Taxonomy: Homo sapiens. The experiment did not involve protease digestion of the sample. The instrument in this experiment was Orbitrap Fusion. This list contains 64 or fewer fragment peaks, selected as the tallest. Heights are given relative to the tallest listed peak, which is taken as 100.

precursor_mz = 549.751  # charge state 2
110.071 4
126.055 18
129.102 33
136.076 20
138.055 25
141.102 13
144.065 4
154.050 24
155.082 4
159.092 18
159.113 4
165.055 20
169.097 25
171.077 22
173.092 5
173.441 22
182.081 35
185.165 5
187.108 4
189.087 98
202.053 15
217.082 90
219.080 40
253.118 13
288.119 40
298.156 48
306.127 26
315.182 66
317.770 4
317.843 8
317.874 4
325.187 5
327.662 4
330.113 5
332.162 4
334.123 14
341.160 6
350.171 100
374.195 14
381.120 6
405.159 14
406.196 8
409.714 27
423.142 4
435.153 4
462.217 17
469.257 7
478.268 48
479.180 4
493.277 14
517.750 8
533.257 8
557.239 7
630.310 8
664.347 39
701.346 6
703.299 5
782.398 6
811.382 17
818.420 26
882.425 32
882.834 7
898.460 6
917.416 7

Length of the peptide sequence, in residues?
Residues: 9.

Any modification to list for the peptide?
Yes, namely oxidation on M4.

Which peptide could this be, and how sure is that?
SEAM[Oxidation]WKPAY [near certain, 99%]

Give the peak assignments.
182.081 (y1 +Y), 253.118 (y2 +A), 350.171 (y3 +P), 478.268 (y4 +K), 664.347 (y5 +W), 811.382 (y6 +M[Oxidation]), 406.196 (y6^2+), 882.425 (y7 +A), 217.082 (b2 +SE), 288.119 (b3 +A), 435.153 (b4 +M[Oxidation]), 917.416 (b8), 332.162 (y3-H2O), 374.195 (y6-CH4SO^2+), 818.420 (y7-CH4SO), 557.239 (b5-CH4SO), 189.087 (a2), 517.750 (prec-CH4SO^2+), 141.102 (int PA-CO), 169.097 (int PA), 219.080 (int AM[Oxidation]), 306.127 (int M[Oxidation]W-CO), 315.182 (int WK), 334.123 (int M[Oxidation]W), 405.159 (int AM[Oxidation]W), 462.217 (int M[Oxidation]WK), 533.257 (int AM[Oxidation]WK), 136.076 (imm Y), 159.092 (imm W)

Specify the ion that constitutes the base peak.
The signal at m/z 350.171 corresponds to y3, namely the last 3 residues (PAY), charge 1+.